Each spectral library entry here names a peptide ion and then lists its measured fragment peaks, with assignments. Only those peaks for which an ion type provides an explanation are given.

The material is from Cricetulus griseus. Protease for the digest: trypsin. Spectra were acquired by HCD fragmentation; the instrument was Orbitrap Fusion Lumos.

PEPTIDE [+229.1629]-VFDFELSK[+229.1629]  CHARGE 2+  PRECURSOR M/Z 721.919
120.081 15 immonium F
230.170 100 tag ion
301.244 24 a1
329.239 23 b1
376.277 29 y1
463.308 17 y2
476.307 6 b2
576.393 12 y3
591.335 29 b3
705.435 6 y4
738.403 5 b4
839.451 4 a5
852.503 10 y5
867.446 13 b5
967.531 4 y6
980.532 4 b6
1114.599 6 y7
Confidence: confident, 99%

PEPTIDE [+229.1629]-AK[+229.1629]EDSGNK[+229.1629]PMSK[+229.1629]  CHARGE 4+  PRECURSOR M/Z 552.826
230.170 100 tag ion
301.208 7 b1
376.277 19 y1
394.258 7 b3++
451.771 58 b4++
463.308 23 y2
506.635 15 b8+++
548.572 6 parent-NH3++++
580.820 12 b7++
594.349 13 y3
636.700 6 y11+++
653.882 38 y8++
691.402 85 y4
711.396 7 y9++
759.450 7 b8++
902.536 10 b4
1160.631 7 b7
Confidence: confident, 99%

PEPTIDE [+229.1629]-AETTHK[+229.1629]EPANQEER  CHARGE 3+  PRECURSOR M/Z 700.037
158.092 6 y1-NH3
175.119 44 y1
230.170 52 tag ion
273.213 9 a1
301.207 16 b1
304.162 43 y2
402.255 6 a2
430.250 25 b2
433.205 6 y3
513.285 8 b3-H2O
531.298 14 b3
563.835 18 b6++
604.351 5 a4
628.356 56 b7++
632.345 17 b4
665.352 11 y9++
669.284 6 int(PANQEE)
675.306 10 y5
694.032 14 parent-H2O+++
712.402 6 b9++
733.879 12 y10++
784.404 10 y11++
826.367 7 y7-NH3
833.452 11 b11++
834.931 6 y12++
843.395 100 y7
897.973 14 b12++
899.451 10 y13++
954.424 6 y8-H2O
972.434 18 y8
1329.696 12 y9
Confidence: confident, 99%

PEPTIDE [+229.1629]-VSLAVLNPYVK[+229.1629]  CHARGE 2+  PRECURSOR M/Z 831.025
230.170 100 tag ion
301.244 27 a1
329.240 27 b1
376.276 53 y1
416.270 24 b2
475.344 26 y2
501.360 11 a3
529.355 32 b3
600.392 81 b4
699.460 60 b5
735.461 68 y4
812.544 26 b6
849.505 18 y5
926.586 40 b7
962.588 22 y6
1132.693 16 y8
Confidence: confident, 99%

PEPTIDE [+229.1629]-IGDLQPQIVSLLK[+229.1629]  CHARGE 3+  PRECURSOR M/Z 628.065
198.124 5 int(QP-CO)
226.119 39 int(QP)
230.171 14 tag ion
242.150 1 int(LQ)
282.182 3 int(IVS-H2O)
300.192 1 int(IVS)
315.260 2 a1
339.204 9 int(LQP)
343.255 4 b1
376.277 30 y1
400.276 2 b2
438.271 1 int(PQIV)
489.361 36 y2
515.304 50 b3
602.445 13 y3
671.466 2 y4-H2O
689.477 39 y4
728.451 14 a5
738.436 1 b5-H2O
739.420 1 b5-NH3
756.446 100 b5
770.535 1 y5-H2O
788.545 24 y5
853.499 2 b6
901.630 9 y6
953.563 4 a7
964.531 3 b7-NH3
981.557 20 b7
1012.661 1 y7-NH3
1094.641 2 b8
1126.741 2 y8
1262.733 2 b10-H2O
Confidence: confident, 99%